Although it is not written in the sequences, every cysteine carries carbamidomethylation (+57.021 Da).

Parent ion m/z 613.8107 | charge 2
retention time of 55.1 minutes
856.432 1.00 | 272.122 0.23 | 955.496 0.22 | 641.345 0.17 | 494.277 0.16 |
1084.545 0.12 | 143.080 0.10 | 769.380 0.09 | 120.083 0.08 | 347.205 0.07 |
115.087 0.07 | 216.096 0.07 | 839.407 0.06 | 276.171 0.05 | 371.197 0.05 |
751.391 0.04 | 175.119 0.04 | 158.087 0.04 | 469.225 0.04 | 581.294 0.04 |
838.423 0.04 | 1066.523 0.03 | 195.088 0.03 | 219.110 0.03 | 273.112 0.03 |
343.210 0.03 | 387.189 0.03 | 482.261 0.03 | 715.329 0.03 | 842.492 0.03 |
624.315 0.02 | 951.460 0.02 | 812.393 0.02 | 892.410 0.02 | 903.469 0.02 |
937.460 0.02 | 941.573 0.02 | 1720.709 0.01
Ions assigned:
115.087	a2+
120.083	immonium F
143.080	b2+
175.119	y1+
272.122	b3+
276.171	y2+
347.205	y3+
371.197	b4+
387.189	internal AEVS
494.277	y4+
624.315	y5-NH3+
641.345	y5+
715.329	b7-H2O+
751.391	y6-H2O+
838.423	y7-H2O+
839.407	y7-NH3+
856.432	y7+
951.460	b9+
955.496	y8+
1066.523	y9-H2O+
1084.545	y9+
Sequence: AAEVSQFFATR
Confidence in the match: 99%
Modified residues: none; Formula: C55H83N15O17; Monoisotopic mass: 1225.6091 Da; Explained intensity: 82%; Bond coverage: 8 of 10; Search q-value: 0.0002

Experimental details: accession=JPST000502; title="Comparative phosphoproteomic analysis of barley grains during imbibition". Recorded for this sample: organism: Hordeum vulgare; strain: Golden Promise; material: embryo; extract: phosphopeptide enrichment (HAMMOC, titania). Cleavage enzyme: trypsin. What were the spectra measured on? TripleTOF 5600.